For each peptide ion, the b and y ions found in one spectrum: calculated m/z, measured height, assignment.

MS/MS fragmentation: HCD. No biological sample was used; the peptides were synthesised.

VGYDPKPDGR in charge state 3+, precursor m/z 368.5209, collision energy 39
  232.140 / 100.0 y2
  444.220 / 90.8 y4
  669.368 / 18.4 y6
  175.119 / 14.8 y1
  347.167 / 12.9 y3
  572.315 / 7.7 y5
  157.097 / 6.4 b2
  335.188 / 4.3 y6²⁺
  222.614 / 3.7 y4²⁺
  286.661 / 3.6 y5²⁺
  435.187 / 0.7 b4
  784.395 / 0.4 y7
  320.160 / 0.4 b3

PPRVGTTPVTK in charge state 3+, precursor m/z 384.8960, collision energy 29
  528.314 / 100.0 y10²⁺
  248.160 / 15.5 y2
  355.203 / 13.2 b7²⁺
  147.113 / 12.2 y1
  444.282 / 8.7 y4
  403.730 / 8.3 b8²⁺
  453.264 / 7.2 b9²⁺
  709.399 / 6.3 b7
  222.644 / 3.7 y4²⁺
  254.156 / 1.6 b5²⁺
  608.352 / 1.5 b6
  304.679 / 1.4 b6²⁺
  503.788 / 1.3 b10²⁺
  905.520 / 1.3 b9
  479.788 / 1.2 y9²⁺
  347.229 / 1.1 y3
  507.304 / 1.1 b5
  195.113 / 0.8 b2
  802.467 / 0.8 y8
  351.214 / 0.7 b3

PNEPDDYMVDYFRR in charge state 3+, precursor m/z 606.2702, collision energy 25
  738.832 / 100.0 y11²⁺
  860.375 / 52.0 y13²⁺
  803.354 / 35.5 y12²⁺
  212.103 / 29.2 b2
  341.146 / 28.0 b3
  575.279 / 17.6 y8²⁺
  632.793 / 12.5 y9²⁺
  321.180 / 9.4 y4²⁺
  690.306 / 7.2 y10²⁺
  641.352 / 5.4 y4
  175.119 / 4.7 y1
  668.252 / 2.5 b6
  493.747 / 1.7 y7²⁺
  756.379 / 1.1 y5
  553.225 / 0.9 b5
  1176.451 / 0.7 b10
  831.316 / 0.7 b7
  962.356 / 0.7 b8
  378.693 / 0.6 y5²⁺
  428.227 / 0.5 y6²⁺

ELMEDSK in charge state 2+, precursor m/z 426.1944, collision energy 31
  609.255 / 100.0 y5
  234.145 / 92.9 y2
  478.214 / 65.8 y4
  349.172 / 48.2 y3
  147.113 / 39.8 y1
  305.131 / 10.7 y5²⁺
  722.339 / 6.2 y6

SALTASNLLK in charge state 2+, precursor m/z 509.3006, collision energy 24
  746.441 / 100.0 y7
  645.393 / 56.5 y6
  159.076 / 40.1 b2
  859.525 / 38.8 y8
  430.266 / 37.3 y8²⁺
  272.160 / 31.2 b3
  574.356 / 21.2 y5
  373.208 / 14.2 b4
  147.113 / 11.1 y1
  260.197 / 4.1 y2
  487.324 / 3.1 y4
  373.724 / 2.6 y7²⁺
  758.404 / 2.5 b8
  444.245 / 2.2 b5
  373.281 / 1.3 y3
  465.785 / 1.3 y9²⁺

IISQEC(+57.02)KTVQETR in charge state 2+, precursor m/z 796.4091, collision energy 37
  733.384 / 100.0 y6
  1021.510 / 89.8 y8
  683.325 / 80.6 y11²⁺
  1150.552 / 70.9 y9
  276.167 / 65.9 y2
  1365.643 / 65.1 y11
  861.479 / 55.7 y7
  632.336 / 48.1 y5
  533.268 / 43.4 y4
  227.175 / 39.1 b2
  175.119 / 24.8 y1
  739.867 / 20.8 y12²⁺
  405.209 / 15.7 y3
  1278.611 / 15.4 y10
  511.258 / 14.4 y8²⁺
  314.207 / 9.5 b3
  571.309 / 5.1 b5
  639.809 / 4.4 y10²⁺
  575.780 / 3.7 y9²⁺
  731.339 / 3.4 b6

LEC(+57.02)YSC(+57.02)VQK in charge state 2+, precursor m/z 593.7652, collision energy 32
  944.396 / 100.0 y7
  784.366 / 67.4 y6
  621.302 / 62.0 y5
  243.134 / 55.3 b2
  147.113 / 39.0 y1
  1073.439 / 27.2 y8
  472.702 / 24.3 y7²⁺
  534.270 / 14.4 y4
  403.165 / 13.8 b3
  275.171 / 13.5 y2